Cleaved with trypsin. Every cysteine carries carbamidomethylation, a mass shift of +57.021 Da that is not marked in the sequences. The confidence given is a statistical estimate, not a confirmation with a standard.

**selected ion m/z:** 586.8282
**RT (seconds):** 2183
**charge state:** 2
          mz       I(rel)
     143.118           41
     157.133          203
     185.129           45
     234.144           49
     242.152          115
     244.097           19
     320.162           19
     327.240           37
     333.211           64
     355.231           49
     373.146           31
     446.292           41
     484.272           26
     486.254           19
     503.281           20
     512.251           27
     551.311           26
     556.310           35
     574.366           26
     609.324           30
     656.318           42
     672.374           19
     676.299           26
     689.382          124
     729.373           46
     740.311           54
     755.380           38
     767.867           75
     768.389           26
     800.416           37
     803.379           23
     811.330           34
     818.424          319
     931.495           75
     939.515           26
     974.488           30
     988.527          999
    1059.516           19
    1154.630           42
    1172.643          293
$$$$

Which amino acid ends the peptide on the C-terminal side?
Lysine (K).

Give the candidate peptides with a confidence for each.
* AIGLEDQIVSK	confident

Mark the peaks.
- 157.133: a2
- 185.129: b2
- 234.144: y2
- 242.152: b3
- 327.240: a4
- 333.211: y3
- 355.231: b4
- 446.292: y4
- 484.272: b5
- 486.254: y9-NH3(2+)
- 551.311: y10(2+)
- 574.366: y5
- 689.382: y6
- 800.416: y7-H2O
- 818.424: y7
- 931.495: y8
- 939.515: b9
- 988.527: y9
- 1172.643: parent

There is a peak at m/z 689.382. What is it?
m/z 689.382: y6, the last 6 residues (DQIVSK), charge 1+.

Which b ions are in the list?
b2, b3, b4, b5 and b9.